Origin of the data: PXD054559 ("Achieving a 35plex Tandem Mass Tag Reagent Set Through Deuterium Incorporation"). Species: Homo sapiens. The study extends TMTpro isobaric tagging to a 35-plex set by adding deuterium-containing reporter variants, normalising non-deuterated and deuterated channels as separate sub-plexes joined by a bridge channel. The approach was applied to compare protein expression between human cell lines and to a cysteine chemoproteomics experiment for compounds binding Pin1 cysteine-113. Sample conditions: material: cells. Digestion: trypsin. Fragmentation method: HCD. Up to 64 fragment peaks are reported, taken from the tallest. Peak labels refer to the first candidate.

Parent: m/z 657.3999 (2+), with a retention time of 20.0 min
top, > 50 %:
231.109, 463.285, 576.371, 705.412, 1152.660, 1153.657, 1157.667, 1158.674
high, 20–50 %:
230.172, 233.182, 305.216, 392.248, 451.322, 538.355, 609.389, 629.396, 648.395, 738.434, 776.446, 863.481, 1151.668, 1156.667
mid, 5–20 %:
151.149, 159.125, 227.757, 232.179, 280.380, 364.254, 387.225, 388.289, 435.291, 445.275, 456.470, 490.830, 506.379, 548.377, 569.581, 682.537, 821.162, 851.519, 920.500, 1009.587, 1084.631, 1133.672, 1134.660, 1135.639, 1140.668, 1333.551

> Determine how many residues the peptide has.
It contains 7 residues.

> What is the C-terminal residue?
Lysine (K)

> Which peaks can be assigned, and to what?
y1: 451.322
y2: 538.355
y3: 609.389
y4: 738.434
y5: 851.519
b1: 392.248
b2: 463.285
b3: 576.371
b4: 705.412
b5: 776.446
b6: 863.481
b2-18: 445.275
a1: 364.254
a2: 435.291
a3: 548.377
p-18^2: 648.395
tag ion: 305.216

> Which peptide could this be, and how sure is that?
[TMTpro]-SAIEASK[TMTpro] - confident, 99%

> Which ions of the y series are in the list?
y1, y2, y3, y4 and y5.

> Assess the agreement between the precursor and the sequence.
The expected m/z is 657.3997, making the error +0.4 ppm.